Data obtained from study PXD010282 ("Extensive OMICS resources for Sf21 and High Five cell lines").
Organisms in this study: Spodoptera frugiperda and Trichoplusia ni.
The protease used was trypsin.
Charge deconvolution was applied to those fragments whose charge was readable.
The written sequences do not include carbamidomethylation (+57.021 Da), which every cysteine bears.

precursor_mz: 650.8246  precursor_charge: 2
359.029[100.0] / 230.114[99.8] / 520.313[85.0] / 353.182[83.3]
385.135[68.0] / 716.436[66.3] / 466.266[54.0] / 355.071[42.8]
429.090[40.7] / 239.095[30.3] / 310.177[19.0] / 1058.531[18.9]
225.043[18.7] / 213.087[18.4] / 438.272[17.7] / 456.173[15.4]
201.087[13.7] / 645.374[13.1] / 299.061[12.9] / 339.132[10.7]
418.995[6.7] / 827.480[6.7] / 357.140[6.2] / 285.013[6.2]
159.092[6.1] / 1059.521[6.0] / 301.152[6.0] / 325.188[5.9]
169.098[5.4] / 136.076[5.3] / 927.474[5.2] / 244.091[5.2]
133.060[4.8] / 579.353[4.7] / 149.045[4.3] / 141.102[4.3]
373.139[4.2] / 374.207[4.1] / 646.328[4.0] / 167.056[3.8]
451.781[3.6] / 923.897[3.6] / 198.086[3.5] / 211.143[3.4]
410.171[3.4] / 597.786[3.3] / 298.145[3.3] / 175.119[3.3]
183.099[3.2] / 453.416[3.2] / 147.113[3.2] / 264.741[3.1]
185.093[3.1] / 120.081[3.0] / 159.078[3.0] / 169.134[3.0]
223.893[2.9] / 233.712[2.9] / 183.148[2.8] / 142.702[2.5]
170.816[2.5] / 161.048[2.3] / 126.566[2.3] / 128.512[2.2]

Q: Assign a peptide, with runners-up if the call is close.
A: (-17.03)-QTGDAEPVPLYK
Estimated confidence: high, 99%

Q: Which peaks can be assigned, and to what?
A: 136.076 is imm(Y) | 147.113 is y1 | 185.093 is a2 | 213.087 is b2 | 244.091 is internal GDA | 310.177 is y2 | 357.140 is a4 | 373.139 is internal GDAE | 374.207 is internal PLY | 385.135 is b4 | 456.173 is b5 | 520.313 is y4 | 716.436 is y6

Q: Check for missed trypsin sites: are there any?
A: None.